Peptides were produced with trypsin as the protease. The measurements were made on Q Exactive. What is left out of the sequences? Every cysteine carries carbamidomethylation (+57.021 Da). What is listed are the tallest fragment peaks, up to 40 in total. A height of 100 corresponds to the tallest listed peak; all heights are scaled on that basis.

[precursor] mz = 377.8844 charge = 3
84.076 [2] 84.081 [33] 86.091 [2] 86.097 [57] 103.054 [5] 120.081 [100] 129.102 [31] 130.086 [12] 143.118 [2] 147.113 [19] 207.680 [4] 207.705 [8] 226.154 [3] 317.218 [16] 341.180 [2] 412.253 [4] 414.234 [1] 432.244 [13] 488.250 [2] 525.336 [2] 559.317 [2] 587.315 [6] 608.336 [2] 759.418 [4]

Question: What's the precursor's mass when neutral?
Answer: 1130.631 Da, found by subtracting 1.00728 from the m/z and multiplying the difference by 3.

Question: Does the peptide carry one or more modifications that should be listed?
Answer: Modifications to report: none.

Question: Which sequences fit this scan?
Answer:
* FPKDVLDGLK	confident

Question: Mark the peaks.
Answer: 147.113 y1, 317.218 y3, 432.244 y4, 759.418 y7, 488.250 b4, 587.315 b5, 129.102 y1-18, 130.086 y1-17, 414.234 y4-18, 226.154 internal-PK, 341.180 internal-PKD, 84.081 imm(K-17), 86.097 imm(L/I), 120.081 imm(F)

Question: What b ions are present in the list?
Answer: b4 and b5.

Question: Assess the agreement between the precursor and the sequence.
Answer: The error is -1.9 ppm relative to the theoretical m/z of 377.8851.

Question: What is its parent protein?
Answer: Scol-GGT (A0A646QGC8), residues 521 to 530 (shared; other genes: 1).